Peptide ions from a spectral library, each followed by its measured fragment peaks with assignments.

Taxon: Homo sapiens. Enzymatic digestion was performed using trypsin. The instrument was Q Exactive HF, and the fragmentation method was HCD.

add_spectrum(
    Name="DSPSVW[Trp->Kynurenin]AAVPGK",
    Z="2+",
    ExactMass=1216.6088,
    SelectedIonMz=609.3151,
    ms2=[(102.06, 61), (110.07, 72), (120.08, 127), (129.10, 159, "y1-H2O+"), (130.09, 78, "y1-NH3+"), (136.08, 149), (147.11, 175, "y1+"), (157.10, 67, "int. SP-CO"), (157.13, 67), (167.08, 95, "int. SP-H2O"), (175.07, 107, "a2+"), (175.12, 69), (185.09, 140, "int. SP"), (185.13, 54), (199.18, 77), (201.12, 41), (203.07, 54, "b2+"), (204.14, 110, "y2+"), (215.14, 40), (233.17, 48), (261.16, 46), (266.15, 102), (284.16, 37, "y3-NH3+"), (288.20, 38), (301.19, 999, "y3+"), (333.16, 42, "int. W[Trp->Kynurenin]AA"), (351.13, 51), (369.14, 80, "b4-H2O+"), (400.26, 77, "y4+"), (432.22, 46, "int. VW[Trp->Kynurenin]AA"), (471.29, 51, "y5+"), (474.24, 57, "int. PSVW[Trp->Kynurenin]"), (508.28, 146, "y10++"), (542.33, 83, "y6+"), (616.31, 67, "int. PSVW[Trp->Kynurenin]AA"), (715.39, 105, "y7-NH3+"), (732.41, 136, "y7+"), (764.39, 41), (831.48, 67, "y8+"), (918.51, 90, "y9+")]
)
Confidence: highly likely

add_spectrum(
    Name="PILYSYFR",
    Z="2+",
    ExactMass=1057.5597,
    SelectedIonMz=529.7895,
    ms2=[(101.07, 294), (115.09, 150), (120.08, 243, "F immonium"), (129.10, 113), (136.08, 578, "Y immonium"), (147.11, 112), (175.12, 461, "y1+"), (183.15, 999, "a2+"), (211.15, 469, "b2+"), (226.12, 574), (233.13, 236), (261.12, 111), (288.20, 120), (339.20, 304), (342.71, 107), (390.25, 189), (401.29, 216), (415.21, 186), (425.25, 115), (439.27, 323), (442.28, 820), (447.28, 181), (447.79, 881), (555.36, 306), (556.37, 453), (572.28, 174, "y4+"), (587.37, 284), (668.45, 477), (669.45, 897), (684.42, 352), (735.35, 425, "y5+"), (756.34, 165), (773.35, 108), (774.35, 192), (780.48, 222), (796.51, 327), (797.51, 911), (848.43, 976, "y6+"), (894.56, 181), (961.52, 259, "y7+")]
)
Confidence: almost certain